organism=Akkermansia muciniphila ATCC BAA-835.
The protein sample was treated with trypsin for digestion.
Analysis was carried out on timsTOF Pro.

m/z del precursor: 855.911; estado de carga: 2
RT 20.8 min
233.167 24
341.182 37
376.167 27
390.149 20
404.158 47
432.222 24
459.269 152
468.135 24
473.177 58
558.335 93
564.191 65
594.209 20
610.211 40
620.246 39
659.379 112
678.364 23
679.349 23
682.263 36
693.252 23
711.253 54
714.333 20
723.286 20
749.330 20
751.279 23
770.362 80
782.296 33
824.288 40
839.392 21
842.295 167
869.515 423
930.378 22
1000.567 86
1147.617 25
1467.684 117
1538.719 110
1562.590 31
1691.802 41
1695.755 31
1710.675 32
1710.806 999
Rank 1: TAAC[+57.0215]C[+57.0215]FMPLTVGGGIR (prob. 99%)
Formula: C72H119N21O21S3; Monoisotopic mass: 1709.8052 Da; Explained intensity: 78%; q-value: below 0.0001; Protein: Imidazole glycerol phosphate synthase subunit HisF (hisF, B2UQA2); Neutral mass: 1709.807 Da; Residues the ladder does not order: T1-A2, P8-L9, G12-R16
Fragment annotation: 376.167 -> internal-FMP; 404.158 -> b4; 459.269 -> y5; 468.135 -> internal-C[+57.0215]C[+57.0215]F; 558.335 -> y6; 564.191 -> b5; 659.379 -> y7; 693.252 -> b6-H2O; 711.253 -> b6; 824.288 -> b7-H2O; 842.295 -> b7; 869.515 -> y9; 1000.567 -> y10; 1147.617 -> y11; 1467.684 -> y13; 1538.719 -> y14; 1710.806 -> parent